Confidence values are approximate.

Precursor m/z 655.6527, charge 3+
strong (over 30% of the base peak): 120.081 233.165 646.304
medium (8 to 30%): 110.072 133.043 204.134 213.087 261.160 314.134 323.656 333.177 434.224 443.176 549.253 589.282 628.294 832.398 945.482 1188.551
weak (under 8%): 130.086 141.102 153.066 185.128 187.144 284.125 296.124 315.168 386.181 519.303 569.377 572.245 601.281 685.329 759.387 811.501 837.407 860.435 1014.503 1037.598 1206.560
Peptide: LFTFHADIC(cam)TLPDTEK(cam)
Confidence in the match: low
Competing matches: LFTFHADIC(cam)TLPDTE(cam)K (very low)
The doubt is over which residue is modified.
Neutral mass: 1963.936 Da
Peak assignments (top candidate): 646.304 y(5), 120.081 immonium F, 233.165 a(2), 434.224 y(3), 832.398 b(7), 204.134 y(1), 323.656 y(5)^2, 133.043 immonium C(cam), 945.482 b(8), 443.176 int. PDTE, 549.253 y(4), 1188.551 b(10)-H2O, 261.160 b(2), 213.087 int. PD, 628.294 y(5)-H2O, 333.177 y(2), 110.072 immonium H, 314.134 int. PDT, 759.387 y(6), 860.435 y(7), 296.124 int. PDT-H2O, 315.168 y(2)-H2O, 386.181 int. TFH, 1206.560 b(10)

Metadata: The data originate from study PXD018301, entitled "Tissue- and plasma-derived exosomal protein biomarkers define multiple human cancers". The study's record names Homo sapiens and Mus musculus. The sample: strain: 4T1 (breast cancer cell line); material: exosomes from cell culture supernatant; extract: sequential ultracentrifugation, tryptic digest. The protease here was trypsin. MS2 fragmentation method: HCD.